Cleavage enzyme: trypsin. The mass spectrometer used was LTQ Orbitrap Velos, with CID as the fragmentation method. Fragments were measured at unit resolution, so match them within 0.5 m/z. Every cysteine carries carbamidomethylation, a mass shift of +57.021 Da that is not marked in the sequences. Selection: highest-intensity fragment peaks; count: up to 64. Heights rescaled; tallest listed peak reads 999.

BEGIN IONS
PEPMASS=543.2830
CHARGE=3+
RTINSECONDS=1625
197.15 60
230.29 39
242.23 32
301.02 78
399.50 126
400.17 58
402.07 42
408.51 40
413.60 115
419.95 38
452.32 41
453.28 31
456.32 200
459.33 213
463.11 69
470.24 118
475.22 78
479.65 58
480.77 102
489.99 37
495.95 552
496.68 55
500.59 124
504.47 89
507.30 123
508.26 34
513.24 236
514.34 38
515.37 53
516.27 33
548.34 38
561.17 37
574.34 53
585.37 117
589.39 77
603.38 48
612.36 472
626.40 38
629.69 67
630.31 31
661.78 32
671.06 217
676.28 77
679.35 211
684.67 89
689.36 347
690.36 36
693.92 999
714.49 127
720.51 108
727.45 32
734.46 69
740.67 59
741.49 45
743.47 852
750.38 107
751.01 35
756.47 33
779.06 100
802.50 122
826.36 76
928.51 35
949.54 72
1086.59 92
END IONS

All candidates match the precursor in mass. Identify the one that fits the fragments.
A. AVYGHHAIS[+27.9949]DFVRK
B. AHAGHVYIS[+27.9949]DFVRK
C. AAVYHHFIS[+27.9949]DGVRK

C, that is, AAVYHHFIS[+27.9949]DGVRK. b and y ions matched in the spectrum: 3 for A, 3 for B and 20 for C.

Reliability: highly likely, 90%
What each peak is: 230.29 is y4++ | 242.23 is b3 | 413.60 is b7++ | 459.33 is y4 | 470.24 is b8++ | 475.22 is y8++ | 495.95 is y12+++ | 574.34 is y5 | 585.37 is b10++ | 603.38 is y10-H2O++ | 612.36 is y10++ | 679.35 is b6 | 689.36 is y6 | 690.36 is y6 M+1 | 693.92 is y11++ | 743.47 is y12++ | 779.06 is y13++ | 802.50 is y7 | 826.36 is b7 | 949.54 is y8 | 1086.59 is y9